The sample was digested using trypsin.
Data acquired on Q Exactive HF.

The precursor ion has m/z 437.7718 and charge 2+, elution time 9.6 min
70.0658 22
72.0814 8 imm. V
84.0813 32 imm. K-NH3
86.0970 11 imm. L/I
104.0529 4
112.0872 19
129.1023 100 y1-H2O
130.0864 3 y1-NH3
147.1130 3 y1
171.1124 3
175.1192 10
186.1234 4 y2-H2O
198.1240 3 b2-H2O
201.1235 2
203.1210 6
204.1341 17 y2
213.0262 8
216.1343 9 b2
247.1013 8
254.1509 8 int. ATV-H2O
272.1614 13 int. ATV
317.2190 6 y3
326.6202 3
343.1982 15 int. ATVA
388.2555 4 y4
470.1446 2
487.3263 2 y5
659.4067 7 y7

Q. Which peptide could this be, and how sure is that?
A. SKATVAIGK
Estimated probability: 99%

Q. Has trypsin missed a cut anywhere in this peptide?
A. Missed cleavages: 1; C-terminal to K2.

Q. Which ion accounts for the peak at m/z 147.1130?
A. m/z 147.1130 is due to y1, that is, the last residue (K), charge 1+.

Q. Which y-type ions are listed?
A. y1, y2, y3, y4, y5 and y7.